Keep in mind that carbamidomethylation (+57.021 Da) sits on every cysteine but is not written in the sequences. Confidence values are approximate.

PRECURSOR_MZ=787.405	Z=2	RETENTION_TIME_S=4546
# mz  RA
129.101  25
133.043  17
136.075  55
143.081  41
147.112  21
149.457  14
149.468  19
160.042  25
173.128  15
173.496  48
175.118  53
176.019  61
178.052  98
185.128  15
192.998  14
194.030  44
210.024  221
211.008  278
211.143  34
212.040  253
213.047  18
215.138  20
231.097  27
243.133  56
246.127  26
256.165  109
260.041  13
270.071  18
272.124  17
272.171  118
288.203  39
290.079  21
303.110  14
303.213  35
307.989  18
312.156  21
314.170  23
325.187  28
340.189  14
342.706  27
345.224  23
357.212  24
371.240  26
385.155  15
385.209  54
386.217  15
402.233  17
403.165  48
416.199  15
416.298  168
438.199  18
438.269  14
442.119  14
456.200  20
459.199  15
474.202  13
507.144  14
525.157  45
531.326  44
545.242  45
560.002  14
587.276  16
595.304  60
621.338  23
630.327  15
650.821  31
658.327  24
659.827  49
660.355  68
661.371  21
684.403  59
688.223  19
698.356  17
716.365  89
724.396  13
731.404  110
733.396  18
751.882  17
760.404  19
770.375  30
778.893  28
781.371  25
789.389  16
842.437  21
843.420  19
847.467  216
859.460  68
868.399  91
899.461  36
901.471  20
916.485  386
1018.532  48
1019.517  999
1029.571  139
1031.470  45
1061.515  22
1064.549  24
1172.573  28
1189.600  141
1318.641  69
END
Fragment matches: y8 = 916.485 | y3 = 416.298 | y10 = 1189.600 | y9 = 1029.571 | y6 = 731.404 | b3 = 256.165 | y12^2+ = 716.365 | y11 = 1318.641 | y7 = 859.460 | y10^2+ = 595.304 | b4 = 385.209 | y11^2+ = 659.827 | int LEC = 403.165 | b5 = 545.242 | y4 = 531.326 | b2 = 143.081 | y8-17 = 899.461 | y2 = 303.213 | y11-18^2+ = 650.821 | precursor-17^2+ = 778.893 | y10-17 = 1172.573 | y1-18 = 129.101 | b6 = 658.327 | a4 = 357.212 | int ALE = 314.170 | y7-17 = 842.437 | y1 = 147.112 | C(cam) immonium = 133.043 | y13^2+ = 751.882 | a6 = 630.327 | int LEC-18 = 385.155 | int CLGQ = 459.199 | int ALEC = 474.202
Best hit: AALECLGQAEDLRK
Confidence in the match: 99%
Chemical formula: C65H112N20O23S

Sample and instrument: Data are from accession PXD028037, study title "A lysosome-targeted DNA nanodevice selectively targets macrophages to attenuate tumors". Organism: Mus musculus. For digestion, trypsin was used. The spectra come from Orbitrap Fusion Lumos, and fragmentation was by HCD.